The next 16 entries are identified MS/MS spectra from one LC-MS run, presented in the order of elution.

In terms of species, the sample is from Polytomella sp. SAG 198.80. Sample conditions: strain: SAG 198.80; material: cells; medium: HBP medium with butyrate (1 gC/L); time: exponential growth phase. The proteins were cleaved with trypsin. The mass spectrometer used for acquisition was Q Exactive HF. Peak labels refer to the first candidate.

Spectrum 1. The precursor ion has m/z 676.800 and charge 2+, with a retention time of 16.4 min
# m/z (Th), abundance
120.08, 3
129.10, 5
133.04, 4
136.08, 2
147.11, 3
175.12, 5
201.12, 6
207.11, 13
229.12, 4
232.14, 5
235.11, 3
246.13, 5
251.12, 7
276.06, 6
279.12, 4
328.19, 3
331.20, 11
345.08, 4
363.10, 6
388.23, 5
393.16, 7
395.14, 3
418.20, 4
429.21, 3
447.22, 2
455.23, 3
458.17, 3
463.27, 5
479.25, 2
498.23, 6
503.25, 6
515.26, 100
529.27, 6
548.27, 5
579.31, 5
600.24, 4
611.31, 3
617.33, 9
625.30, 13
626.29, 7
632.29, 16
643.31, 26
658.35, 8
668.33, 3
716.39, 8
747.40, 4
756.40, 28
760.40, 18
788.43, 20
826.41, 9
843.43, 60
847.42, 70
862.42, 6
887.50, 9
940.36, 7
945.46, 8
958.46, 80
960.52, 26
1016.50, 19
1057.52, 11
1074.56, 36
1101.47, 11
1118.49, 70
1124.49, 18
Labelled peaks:
  175.12 y1 +R
  232.14 y2 +G
  418.20 y4 +GE
  515.26 y5 +P
  643.31 y6 +Q
  756.40 y7 +L
  843.43 y8 +S
  958.46 y9 +D
  1118.49 y10 +C(+57.02)
  235.11 b2 +SF
  395.14 b3 +C(+57.02)
  498.23 y5-NH3
  625.30 y6-H2O
  626.29 y6-NH3
  826.41 y8-NH3
  1101.47 y10-NH3
  207.11 a2
  201.12 SL internal
  276.06 C(+57.02)D internal
  345.08 C(+57.02)DS-H2O internal
  363.10 C(+57.02)DS internal
  120.08 imm F
  133.04 imm C(cam)
Shortlist:
1) SFC(+57.02)DSLQPGEGR [high, 99%]
Protein match: Golgi apparatus protein 1 (PPAR00522_LOCUS16388, A0A7S0YM23) | Residues the ladder does not order: S1-F2, G9-E10

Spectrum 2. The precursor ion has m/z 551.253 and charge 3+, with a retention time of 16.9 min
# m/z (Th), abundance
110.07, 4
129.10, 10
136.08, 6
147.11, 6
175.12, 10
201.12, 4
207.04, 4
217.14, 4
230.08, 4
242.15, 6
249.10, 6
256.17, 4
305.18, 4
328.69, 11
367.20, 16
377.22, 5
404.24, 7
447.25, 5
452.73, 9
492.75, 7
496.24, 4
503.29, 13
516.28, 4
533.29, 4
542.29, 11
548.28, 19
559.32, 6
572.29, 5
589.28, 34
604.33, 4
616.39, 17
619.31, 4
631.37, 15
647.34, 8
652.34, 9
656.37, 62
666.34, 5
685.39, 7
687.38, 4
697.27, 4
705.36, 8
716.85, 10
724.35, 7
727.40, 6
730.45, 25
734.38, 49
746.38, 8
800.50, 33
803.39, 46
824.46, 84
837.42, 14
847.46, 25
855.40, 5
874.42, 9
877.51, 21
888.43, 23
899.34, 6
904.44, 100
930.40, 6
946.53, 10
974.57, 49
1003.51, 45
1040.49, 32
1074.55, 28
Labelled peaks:
  175.12 y1 +R
  542.29 y4 +HVM
  803.39 y6 +FN
  904.44 y7 +T
  452.73 y7++
  1003.51 y8 +V
  1074.55 y9 +A
  230.08 b3 +DGG
  572.29 y10-H2O++
  110.07 imm H
Shortlist:
1) DGGSSSSAVTFNHVMR [fairly high, 90%]
Residues the ladder does not order: D1-G3, F11-N12, H13-M15
Likely also present: KPFVAIVGGSK (2+), giving y1 147.11, y5 447.25, y7 631.37, y8 730.45, y9 877.51, y10 974.57

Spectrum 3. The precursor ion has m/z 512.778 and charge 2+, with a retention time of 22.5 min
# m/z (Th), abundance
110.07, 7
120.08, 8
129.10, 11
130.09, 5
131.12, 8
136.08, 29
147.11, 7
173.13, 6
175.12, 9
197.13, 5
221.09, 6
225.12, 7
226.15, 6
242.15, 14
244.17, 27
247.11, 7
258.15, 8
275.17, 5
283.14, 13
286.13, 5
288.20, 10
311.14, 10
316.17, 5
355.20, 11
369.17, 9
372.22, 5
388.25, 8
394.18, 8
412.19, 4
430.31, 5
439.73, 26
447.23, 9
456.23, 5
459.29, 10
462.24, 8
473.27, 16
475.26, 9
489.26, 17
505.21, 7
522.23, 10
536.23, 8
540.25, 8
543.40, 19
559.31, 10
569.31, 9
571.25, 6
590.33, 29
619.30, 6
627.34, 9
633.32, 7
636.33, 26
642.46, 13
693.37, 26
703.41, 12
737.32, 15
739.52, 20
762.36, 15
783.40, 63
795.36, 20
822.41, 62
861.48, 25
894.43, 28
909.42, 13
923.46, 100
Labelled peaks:
  147.11 y1 +K
  275.17 y2 +Q
  388.25 y3 +L
  459.29 y4 +A
  590.33 y5 +M
  703.41 y6 +L
  861.48 y8 +GT
  221.09 b2 +YG
  129.10 y1-H2O
  130.09 y1-NH3
  258.15 y2-NH3
  619.30 b6-H2O
  136.08 imm Y
Shortlist:
1) YGTLMALQK [high, 99%]
Protein match: Uncharacterized protein (PPAR00522_LOCUS10826, A0A7S0UX72) | Residues the ladder does not order: none

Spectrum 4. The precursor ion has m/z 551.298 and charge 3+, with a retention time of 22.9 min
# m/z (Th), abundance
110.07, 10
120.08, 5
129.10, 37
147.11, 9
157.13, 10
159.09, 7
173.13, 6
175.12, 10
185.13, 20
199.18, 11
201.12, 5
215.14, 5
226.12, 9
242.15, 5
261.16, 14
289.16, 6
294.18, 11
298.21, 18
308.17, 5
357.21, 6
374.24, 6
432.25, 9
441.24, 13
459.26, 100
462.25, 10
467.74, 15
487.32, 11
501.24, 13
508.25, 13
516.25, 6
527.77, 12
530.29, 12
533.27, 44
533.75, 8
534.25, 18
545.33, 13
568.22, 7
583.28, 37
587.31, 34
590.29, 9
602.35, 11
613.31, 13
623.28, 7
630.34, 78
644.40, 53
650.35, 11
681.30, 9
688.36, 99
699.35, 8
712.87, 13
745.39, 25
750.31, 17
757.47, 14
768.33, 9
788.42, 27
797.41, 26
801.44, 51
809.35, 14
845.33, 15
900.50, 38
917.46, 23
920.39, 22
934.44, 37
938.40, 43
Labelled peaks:
  147.11 y1 +K
  261.16 y2 +N
  374.24 y3 +L
  487.32 y4 +L
  602.35 y5 +D
  788.42 y6 +W
  917.46 y7 +E
  527.77 y8++ +H
  712.87 y11++ +EIQ
  357.21 b3 +VKE
  583.28 b9++
  129.10 y1-H2O
  110.07 imm H
  159.09 imm W
Shortlist:
1) VKEIQHEWDLLNK [fairly high, 90%]
Protein match: Histidine kinase/HSP90-like ATPase domain-containing protein (PPAR00522_LOCUS4346, A0A7S0UNZ3) | Residues the ladder does not order: V1-K2, I4-Q5

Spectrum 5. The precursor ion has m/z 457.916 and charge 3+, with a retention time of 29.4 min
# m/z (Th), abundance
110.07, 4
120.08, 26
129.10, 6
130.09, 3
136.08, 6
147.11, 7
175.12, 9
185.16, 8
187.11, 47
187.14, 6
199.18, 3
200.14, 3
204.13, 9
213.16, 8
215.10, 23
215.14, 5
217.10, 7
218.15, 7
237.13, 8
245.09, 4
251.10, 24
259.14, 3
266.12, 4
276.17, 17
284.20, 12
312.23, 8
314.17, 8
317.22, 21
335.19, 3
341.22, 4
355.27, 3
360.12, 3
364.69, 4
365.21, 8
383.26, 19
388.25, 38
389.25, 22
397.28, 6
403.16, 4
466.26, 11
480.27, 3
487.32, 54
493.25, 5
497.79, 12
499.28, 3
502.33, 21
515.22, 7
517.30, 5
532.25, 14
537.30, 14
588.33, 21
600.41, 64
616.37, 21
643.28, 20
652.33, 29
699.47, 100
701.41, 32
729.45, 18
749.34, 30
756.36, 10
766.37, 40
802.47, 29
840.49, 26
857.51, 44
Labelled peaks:
  175.12 y1 +R
  276.17 y2 +T
  389.25 y3 +I
  502.33 y4 +L
  616.37 y5 +N
  729.45 y6 +L
  857.51 y7 +Q
  497.79 y8++ +H
  515.22 b4
  643.28 b5 +Q
  756.36 b6 +L
  259.14 y2-NH3
  840.49 y7-NH3
  251.10 a2
  341.22 LNL internal
  493.25 HQLN internal
  110.07 imm H
  136.08 imm Y
Shortlist:
1) DYVHQLNLITR [high, 98%]
Protein match: Mitogen-activated protein kinase (PPAR00522_LOCUS16205, A0A7S0VBZ4) | Residues the ladder does not order: D1-V3
Likely also present: DVVIVALGK (2+), giving y1 147.11, y2 204.13, b2 215.10, b3 314.17, y3 317.22, y4 388.25, y5 487.32, y6 600.41, y7 699.47

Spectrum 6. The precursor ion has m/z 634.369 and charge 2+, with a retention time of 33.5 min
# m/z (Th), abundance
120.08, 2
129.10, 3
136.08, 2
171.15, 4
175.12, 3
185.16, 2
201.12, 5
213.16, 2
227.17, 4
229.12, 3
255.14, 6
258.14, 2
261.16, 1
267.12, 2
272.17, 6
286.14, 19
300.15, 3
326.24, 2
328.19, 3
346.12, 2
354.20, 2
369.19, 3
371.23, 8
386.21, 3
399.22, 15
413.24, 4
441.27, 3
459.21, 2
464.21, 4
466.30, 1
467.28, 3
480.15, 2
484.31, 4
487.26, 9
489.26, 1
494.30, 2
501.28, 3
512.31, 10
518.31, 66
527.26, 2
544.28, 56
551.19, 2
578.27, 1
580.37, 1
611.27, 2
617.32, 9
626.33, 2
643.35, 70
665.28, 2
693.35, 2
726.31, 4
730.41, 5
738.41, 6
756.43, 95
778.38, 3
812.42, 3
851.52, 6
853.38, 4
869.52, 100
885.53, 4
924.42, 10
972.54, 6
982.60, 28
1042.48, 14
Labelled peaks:
  175.12 y1 +R
  272.17 y2 +P
  386.21 y3 +N
  487.26 y4 +T
  544.28 y5 +G
  643.35 y6 +V
  756.43 y7 +L
  869.52 y8 +L
  982.60 y9 +I
  286.14 b3 +ADV
  399.22 b4 +I
  512.31 b5 +L
  255.14 y2-NH3
  369.19 y3-NH3
  527.26 y5-NH3
  626.33 y6-NH3
  494.30 b5-H2O
  258.14 a3
  371.23 a4
  484.31 a5
  185.16 VI-CO internal
  213.16 VI internal
  227.17 IL internal
  326.24 VIL internal
  328.19 DVI internal
  441.27 DVIL internal
Shortlist:
1) ADVILLVGTNPR [high, 99%]
Protein match: 4Fe-4S Mo/W bis-MGD-type domain-containing protein (PPAR00522_LOCUS2517, A0A7S0YAQ0) | Residues the ladder does not order: A1-V3

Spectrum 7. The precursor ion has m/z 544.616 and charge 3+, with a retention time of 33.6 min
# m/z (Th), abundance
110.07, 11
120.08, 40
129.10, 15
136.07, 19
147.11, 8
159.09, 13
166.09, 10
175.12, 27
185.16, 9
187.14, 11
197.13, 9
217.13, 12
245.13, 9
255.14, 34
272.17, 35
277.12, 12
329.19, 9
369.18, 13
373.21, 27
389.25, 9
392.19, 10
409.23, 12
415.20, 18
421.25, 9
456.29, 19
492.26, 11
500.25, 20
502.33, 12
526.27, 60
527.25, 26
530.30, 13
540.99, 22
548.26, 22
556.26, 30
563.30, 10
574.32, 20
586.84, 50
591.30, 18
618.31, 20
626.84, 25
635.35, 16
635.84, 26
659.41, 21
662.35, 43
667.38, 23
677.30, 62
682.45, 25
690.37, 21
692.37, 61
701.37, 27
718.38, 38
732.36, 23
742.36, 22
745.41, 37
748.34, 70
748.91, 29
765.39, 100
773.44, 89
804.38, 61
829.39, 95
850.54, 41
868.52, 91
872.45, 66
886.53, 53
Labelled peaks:
  175.12 y1 +R
  272.17 y2 +P
  409.23 y3 +H
  556.26 y4 +M(+15.99)
  742.36 y6 +SV
  829.39 y7 +S
  415.20 y7++
  500.25 y9++ +GI
  197.13 b2 +VP
  690.37 b7
  255.14 y2-NH3
  492.26 y4-CH4SO
  765.39 y7-CH4SO
  527.25 y10-NH3++
  392.19 PFF internal
  110.07 imm H
  120.08 imm F
Shortlist:
1) VPFFAAGISSVM(+15.99)HPR [high, 99%]
Protein match: coproporphyrinogen oxidase (A6XGX0) | Residues the ladder does not order: V1-P2, F3-A6, S10-V11

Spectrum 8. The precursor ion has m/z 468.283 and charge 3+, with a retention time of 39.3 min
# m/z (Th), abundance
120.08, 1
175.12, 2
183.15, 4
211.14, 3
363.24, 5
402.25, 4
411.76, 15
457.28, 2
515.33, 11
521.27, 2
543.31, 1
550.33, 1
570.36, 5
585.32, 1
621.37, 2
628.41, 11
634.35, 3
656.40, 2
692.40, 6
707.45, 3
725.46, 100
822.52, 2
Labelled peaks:
  521.27 y4
  634.35 y5 +L
  543.31 b5
  656.40 b6 +L
  457.28 y4-CH4SO
  570.36 y5-CH4SO
  211.14 b2-NH3
Shortlist:
1) VKVTDLILNM(+15.99)IK [fairly high, 90%]
Protein match: ACT domain-containing protein (PPAR00522_LOCUS12570, A0A7S0V0Y4) | Residues the ladder does not order: V1-D5, N9-K12

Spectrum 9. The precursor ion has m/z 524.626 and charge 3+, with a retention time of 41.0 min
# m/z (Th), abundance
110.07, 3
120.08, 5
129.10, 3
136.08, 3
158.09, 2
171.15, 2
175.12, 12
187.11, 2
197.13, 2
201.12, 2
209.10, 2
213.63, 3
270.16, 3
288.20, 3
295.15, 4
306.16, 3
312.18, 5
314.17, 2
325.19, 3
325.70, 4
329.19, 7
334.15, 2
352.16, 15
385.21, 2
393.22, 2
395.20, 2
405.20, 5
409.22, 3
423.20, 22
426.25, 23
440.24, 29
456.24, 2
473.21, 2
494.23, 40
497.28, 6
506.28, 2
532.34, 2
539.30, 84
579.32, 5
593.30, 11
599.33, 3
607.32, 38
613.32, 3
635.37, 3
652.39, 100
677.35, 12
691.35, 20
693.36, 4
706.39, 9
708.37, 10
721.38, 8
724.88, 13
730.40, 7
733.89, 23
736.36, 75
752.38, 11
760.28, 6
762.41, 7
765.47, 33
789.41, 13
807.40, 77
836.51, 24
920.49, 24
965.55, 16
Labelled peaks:
  175.12 y1 +R
  440.24 y3 +QH
  539.30 y4 +V
  270.16 y4++
  652.39 y5 +L
  765.47 y6 +L
  836.51 y7 +A
  965.55 y8 +E
  352.16 b3 +DVH
  423.20 b4 +A
  494.23 b5 +A
  607.32 b6 +L
  736.36 b7 +E
  807.40 b8 +A
  920.49 b9 +L
  158.09 y1-NH3
  295.15 y2-NH3
  635.37 y5-NH3
  334.15 b3-H2O
  395.20 b8-H2O++
  187.11 a2
  579.32 a6
  708.37 a7
  209.10 HA internal
  314.17 ALE internal
  385.21 AALE internal
  393.22 HAAL internal
  110.07 imm H
Shortlist:
1) DVHAALEALLVQHR [high, 99%]
Residues the ladder does not order: D1-H3, Q12-H13

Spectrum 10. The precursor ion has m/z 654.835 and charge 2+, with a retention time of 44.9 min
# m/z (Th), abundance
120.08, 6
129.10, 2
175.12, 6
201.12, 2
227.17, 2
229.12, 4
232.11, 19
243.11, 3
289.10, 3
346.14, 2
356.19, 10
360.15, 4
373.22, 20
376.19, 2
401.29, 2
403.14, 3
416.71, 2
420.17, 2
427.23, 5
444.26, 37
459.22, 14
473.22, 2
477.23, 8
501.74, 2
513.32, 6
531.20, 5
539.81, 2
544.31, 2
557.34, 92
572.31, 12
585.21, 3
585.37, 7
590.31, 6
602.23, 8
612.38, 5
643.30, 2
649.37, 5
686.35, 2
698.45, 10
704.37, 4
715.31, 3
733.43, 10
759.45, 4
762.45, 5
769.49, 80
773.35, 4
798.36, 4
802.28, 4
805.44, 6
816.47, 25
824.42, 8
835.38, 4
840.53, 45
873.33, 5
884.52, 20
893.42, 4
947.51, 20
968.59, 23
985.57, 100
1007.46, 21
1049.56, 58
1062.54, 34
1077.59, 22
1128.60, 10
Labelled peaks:
  175.12 y1 +R
  401.29 y3 +LI
  649.37 y5 +TM(+15.99)
  762.45 y6 +L
  1049.56 y9 +TDA
  585.37 y5-CH4SO
  698.45 y6-CH4SO
  373.22 y6-NH3++
  769.49 y7-CH4SO
  985.57 y9-CH4SO
  232.11 a2
Shortlist:
1) C(+57.02)VTDALTM(+15.99)LIR [fairly high, 95%]
Residues the ladder does not order: C1-V2, T3-A5, T7-M8

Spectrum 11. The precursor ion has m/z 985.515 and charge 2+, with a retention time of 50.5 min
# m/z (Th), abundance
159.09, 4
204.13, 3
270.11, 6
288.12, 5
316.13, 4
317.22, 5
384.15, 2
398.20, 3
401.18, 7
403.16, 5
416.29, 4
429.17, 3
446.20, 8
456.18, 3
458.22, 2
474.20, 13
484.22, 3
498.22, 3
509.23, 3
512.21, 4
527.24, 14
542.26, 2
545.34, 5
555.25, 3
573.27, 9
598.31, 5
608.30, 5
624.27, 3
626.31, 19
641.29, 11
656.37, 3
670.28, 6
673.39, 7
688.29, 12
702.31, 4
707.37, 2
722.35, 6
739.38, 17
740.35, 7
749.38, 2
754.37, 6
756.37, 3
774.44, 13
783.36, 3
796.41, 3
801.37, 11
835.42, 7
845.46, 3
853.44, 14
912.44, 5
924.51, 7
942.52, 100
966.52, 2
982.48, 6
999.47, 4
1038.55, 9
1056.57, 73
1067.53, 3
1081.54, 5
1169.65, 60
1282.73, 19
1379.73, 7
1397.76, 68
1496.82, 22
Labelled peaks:
  204.13 y2 +GK
  317.22 y3 +L
  416.29 y4 +V
  673.39 y6 +QE
  774.44 y7 +T
  845.46 y8 +A
  942.52 y9 +P
  1056.57 y10 +N
  1169.65 y11 +I
  1282.73 y12 +I
  1397.76 y13 +D
  1496.82 y14 +V
  288.12 b3 +ASE
  474.20 b4 +W
  573.27 b5 +V
  688.29 b6 +D
  801.37 b7 +I
  656.37 y6-NH3
  924.51 y9-H2O
  1038.55 y10-H2O
  270.11 b3-H2O
  456.18 b4-H2O
  555.25 b5-H2O
  670.28 b6-H2O
  783.36 b7-H2O
  446.20 a4
  316.13 EW internal
  398.20 PATQ internal
  401.18 WVD internal
  403.16 SEW internal
  458.22 TQEV internal
  527.24 PATQE internal
  626.31 PATQEV internal
  159.09 imm W
Shortlist:
1) ASEWVDIINPATQEVLGK [high, 99%]
Protein match: methylmalonate-semialdehyde dehydrogenase (CoA acylating) (PPAR00522_LOCUS416, A0A7S0UIT6) | Residues the ladder does not order: A1-E3, Q13-E14, G17-K18

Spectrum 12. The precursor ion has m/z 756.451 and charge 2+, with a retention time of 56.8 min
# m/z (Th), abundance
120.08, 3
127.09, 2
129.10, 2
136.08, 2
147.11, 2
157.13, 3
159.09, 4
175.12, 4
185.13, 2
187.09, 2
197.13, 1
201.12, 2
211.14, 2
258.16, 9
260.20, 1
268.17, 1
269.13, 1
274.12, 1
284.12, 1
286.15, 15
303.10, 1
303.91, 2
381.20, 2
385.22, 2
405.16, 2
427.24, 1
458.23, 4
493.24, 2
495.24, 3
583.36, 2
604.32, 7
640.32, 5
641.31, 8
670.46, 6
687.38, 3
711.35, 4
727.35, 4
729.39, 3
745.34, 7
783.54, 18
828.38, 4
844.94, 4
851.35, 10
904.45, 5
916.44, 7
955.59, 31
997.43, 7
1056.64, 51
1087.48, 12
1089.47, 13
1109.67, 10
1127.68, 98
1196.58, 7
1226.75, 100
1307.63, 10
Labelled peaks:
  175.12 y1 +R
  670.46 y6
  783.54 y7 +I
  955.59 y9 +GD
  1056.64 y10 +T
  1127.68 y11 +A
  1226.75 y12 +V
  286.15 b2 +VW
  385.22 b3 +V
  1109.67 y11-H2O
  711.35 b7-H2O
  258.16 a2
  159.09 imm W
Shortlist:
1) VWVATGDIVLLGLR [high, 99%]
Protein match: Eukaryotic translation initiation factor 4C (PPAR00522_LOCUS16786, A0A7S0YR93) | Residues the ladder does not order: V1-W2, G6-D7, V9-L13

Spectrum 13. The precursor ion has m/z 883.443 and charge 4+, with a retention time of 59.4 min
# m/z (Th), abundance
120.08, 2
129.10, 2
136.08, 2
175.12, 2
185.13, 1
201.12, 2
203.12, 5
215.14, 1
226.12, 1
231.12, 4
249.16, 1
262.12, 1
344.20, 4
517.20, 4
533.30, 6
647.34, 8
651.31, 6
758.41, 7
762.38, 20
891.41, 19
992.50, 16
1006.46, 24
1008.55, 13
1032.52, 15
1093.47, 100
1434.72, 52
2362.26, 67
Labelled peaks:
  175.12 y1 +R
  533.30 y5
  647.34 y6 +N
  762.38 y7 +D
  891.41 y8 +E
  1006.46 y9 +D
  1093.47 y10 +S
  231.12 b2 +MV
  344.20 b3 +L
  1434.72 b15
  1008.55 b21-H2O++
  203.12 a2
  185.13 LA internal
  201.12 TV internal
  120.08 imm F
Shortlist:
1) MVLAAAGAVDHDALVKLAESAFGTVSDEDNSTAVR [fairly high, 90%]
Protein match: mitochondrial processing peptidase (PPAR00522_LOCUS13793, A0A7S0V6E6) | Residues the ladder does not order: M1-V2, A4-V15, K16-V25, S31-V34

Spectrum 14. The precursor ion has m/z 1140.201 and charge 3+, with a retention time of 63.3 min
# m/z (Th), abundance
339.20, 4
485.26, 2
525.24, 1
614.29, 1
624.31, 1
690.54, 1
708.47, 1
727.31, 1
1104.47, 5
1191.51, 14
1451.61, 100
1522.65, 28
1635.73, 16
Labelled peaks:
  485.26 y3 +YFR
  614.29 y4 +E
  1104.47 y9
  1191.51 y10 +S
  1451.61 y12 +PY
  1522.65 y13 +A
  1635.73 y14 +L
  525.24 b4
  624.31 b5 +V
  339.20 PLQ internal
Shortlist:
1) YTIM(+15.99)VSATASDAAPLQFLAPYSGC(+57.02)AMAEYFR [fairly high, 90%]
Protein match: ATP synthase subunit alpha (PPAR00522_LOCUS16928, A0A7S0V9Y1) | Residues the ladder does not order: Y1-M4, S6-F17, P20-Y21, G23-A27, Y29-R31

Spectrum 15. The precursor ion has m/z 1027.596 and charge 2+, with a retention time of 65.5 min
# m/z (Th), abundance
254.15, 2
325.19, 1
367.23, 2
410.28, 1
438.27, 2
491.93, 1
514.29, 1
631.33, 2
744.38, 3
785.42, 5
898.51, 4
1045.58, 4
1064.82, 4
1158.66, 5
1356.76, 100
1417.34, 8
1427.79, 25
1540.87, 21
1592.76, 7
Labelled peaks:
  785.42 y9
  898.51 y10 +L
  1045.58 y11 +F
  1158.66 y12 +L
  1356.76 y14 +PT
  1427.79 y15 +A
  1540.87 y16 +L
  514.29 b5
  254.15 PGV internal
  367.23 PGVL internal
  438.27 PGVLA internal
Shortlist:
1) LFPGVLAPTLFLGPLAASGGR [fairly high, 90%]
Protein match: Uncharacterized protein (PPAR00522_LOCUS15857, A0A7S0V787) | Residues the ladder does not order: L1-V5, P8-T9, G13-R21

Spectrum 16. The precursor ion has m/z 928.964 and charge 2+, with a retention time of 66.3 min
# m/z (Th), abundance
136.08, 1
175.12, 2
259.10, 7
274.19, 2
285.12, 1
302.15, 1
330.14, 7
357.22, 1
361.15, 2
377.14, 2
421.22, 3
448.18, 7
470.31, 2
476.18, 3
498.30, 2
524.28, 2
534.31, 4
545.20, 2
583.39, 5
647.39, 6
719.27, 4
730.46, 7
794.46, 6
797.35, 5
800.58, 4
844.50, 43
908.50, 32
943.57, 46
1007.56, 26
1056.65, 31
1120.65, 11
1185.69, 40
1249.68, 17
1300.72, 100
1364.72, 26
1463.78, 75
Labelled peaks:
  175.12 y1 +R
  274.19 y2 +V
  421.22 y3 +M(+15.99)
  534.31 y4 +L
  647.39 y5 +L
  794.46 y6 +F
  908.50 y7 +N
  1007.56 y8 +V
  1120.65 y9 +L
  1249.68 y10 +E
  1364.72 y11 +D
  259.10 b3 +SGN
  330.14 b4 +A
  357.22 y3-CH4SO
  470.31 y4-CH4SO
  583.39 y5-CH4SO
  730.46 y6-CH4SO
  844.50 y7-CH4SO
  943.57 y8-CH4SO
  1056.65 y9-CH4SO
  1185.69 y10-CH4SO
  1300.72 y11-CH4SO
  1463.78 y12-CH4SO
  476.18 b5-NH3
  719.27 b7-H2O
  302.15 a4
  136.08 imm Y
Shortlist:
1) SGNAYDELVNFLLM(+15.99)VR [high, 99%]
Protein match: Clathrin heavy chain (PPAR00522_LOCUS12783, A0A7S0V4E8) | Residues the ladder does not order: S1-N3